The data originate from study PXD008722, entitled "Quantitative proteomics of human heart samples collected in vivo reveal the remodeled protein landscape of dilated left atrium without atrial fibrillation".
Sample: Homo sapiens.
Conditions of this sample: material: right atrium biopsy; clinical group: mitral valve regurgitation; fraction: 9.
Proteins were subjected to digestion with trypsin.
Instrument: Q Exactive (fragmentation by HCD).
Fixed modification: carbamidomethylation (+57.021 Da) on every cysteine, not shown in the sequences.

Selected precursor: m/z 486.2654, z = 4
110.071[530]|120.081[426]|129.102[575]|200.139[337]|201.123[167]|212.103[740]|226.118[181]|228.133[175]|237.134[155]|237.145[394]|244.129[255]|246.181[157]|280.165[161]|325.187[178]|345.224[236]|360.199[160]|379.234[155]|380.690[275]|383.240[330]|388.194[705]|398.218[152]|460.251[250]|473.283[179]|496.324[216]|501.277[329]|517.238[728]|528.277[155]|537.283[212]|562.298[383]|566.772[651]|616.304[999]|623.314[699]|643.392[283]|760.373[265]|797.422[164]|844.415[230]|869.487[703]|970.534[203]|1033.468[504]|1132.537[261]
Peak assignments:
246.181	y_2
383.240	y_3
496.324	y_4
643.392	y_5
869.487	y_7
970.534	y_8
388.194	b_4
501.277	b_5
616.304	b_6
844.415	b_8
537.283	b_10 2+
129.102	y_1-H2O
528.277	b_10-H2O 2+
360.199	a_4
473.283	a_5
398.218	int FLH
110.071	immonium H
120.081	immonium F
Proposed sequence: GRSSLDLDKTPEFLHVK
Match confidence: 99%
Not ruled out: none close
Mods: none; Calculated mass: 1941.0320 Da; Error: +0.3 ppm; Intensity explained: 47%; Bond coverage: 10 of 16; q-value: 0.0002; Source protein: Nebulette (NEBL, O76041); Protein positions: 385-401; Neutral mass: 1941.032 Da; Order not shown by the fragments: G1-S4, L7-D8, P11-E12, V16-K17